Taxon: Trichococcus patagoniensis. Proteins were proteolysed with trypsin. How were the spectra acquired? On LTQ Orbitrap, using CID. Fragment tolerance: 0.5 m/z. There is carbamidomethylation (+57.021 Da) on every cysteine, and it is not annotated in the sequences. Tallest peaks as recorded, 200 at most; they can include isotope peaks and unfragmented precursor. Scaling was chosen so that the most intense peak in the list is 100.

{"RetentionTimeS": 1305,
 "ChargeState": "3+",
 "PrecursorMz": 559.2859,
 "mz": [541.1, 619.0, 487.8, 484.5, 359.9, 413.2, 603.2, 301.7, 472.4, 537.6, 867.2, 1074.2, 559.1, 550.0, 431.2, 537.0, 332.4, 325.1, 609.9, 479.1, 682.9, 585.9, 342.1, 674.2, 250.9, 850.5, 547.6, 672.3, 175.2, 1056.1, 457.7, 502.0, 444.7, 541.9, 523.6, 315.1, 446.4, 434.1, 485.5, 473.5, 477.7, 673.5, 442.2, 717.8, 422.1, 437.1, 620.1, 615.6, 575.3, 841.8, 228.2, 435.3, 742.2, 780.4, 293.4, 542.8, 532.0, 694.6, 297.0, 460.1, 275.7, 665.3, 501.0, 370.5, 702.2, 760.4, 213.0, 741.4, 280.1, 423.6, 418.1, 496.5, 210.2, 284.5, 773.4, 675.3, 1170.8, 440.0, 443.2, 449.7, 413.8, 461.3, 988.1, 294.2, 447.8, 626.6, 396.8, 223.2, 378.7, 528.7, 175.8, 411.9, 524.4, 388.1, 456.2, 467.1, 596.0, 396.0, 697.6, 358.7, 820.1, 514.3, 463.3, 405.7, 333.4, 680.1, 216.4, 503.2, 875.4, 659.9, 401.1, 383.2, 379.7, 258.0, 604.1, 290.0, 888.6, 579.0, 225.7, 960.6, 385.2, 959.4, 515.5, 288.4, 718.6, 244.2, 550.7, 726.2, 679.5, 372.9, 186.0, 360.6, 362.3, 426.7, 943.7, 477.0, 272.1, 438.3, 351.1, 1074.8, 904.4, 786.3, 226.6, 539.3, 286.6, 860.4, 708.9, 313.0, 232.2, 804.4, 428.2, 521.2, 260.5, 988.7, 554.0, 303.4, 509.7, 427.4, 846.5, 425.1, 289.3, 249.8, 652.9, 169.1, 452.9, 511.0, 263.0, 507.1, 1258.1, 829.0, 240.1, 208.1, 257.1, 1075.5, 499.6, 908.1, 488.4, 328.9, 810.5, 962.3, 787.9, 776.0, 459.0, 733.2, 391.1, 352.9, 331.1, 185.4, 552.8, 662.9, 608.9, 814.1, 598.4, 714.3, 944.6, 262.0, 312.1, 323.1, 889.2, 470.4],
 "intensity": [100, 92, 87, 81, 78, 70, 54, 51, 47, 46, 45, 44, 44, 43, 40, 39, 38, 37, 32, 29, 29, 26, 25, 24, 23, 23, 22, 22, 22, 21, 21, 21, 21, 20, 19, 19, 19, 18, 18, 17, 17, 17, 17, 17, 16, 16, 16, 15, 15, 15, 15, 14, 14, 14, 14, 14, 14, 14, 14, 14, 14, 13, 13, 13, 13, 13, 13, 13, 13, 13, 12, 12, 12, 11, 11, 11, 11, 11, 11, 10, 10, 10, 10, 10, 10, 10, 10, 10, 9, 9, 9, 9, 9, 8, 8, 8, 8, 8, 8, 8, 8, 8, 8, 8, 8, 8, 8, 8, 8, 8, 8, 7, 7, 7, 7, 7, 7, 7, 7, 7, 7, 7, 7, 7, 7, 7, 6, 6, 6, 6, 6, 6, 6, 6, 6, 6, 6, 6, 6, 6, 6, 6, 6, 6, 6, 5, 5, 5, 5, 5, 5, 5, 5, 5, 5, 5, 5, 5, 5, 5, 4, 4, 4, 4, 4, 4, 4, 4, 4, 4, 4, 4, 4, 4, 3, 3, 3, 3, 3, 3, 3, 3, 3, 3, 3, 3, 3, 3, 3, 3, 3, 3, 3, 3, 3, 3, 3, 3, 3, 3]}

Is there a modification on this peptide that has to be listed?
Yes, the peptide is modified: cyclisation to pyroglutamate on the N-terminus.

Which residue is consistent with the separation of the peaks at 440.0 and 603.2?
The peaks are 163.2 apart, matching tyrosine (Y) with residue mass 163.1.

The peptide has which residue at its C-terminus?
Arginine, R.

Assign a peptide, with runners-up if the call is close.
(-17.03)-QLSQYVKEDNKANR
Match confidence: 0.99

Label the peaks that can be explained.
619.0 -> y10++, 487.8 -> y8++, 484.5 -> y12+++, 359.9 -> y3, 603.2 -> b5, 301.7 -> y5++, 1074.2 -> b9, 537.0 -> y9++, 682.9 -> y11++, 702.2 -> b6, 423.6 -> y7++, 440.0 -> b4, 604.1 -> b5 13C

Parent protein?
Pseudouridine synthase (C8U37_12715, A0A2T5I9Y5), residues 139 to 152.

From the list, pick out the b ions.
b4, b5, b6 and b9.

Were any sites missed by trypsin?
The count is 2, after K7 and K11.

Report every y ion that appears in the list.
y3, y5, y7, y8, y9, y10, y11 and y12.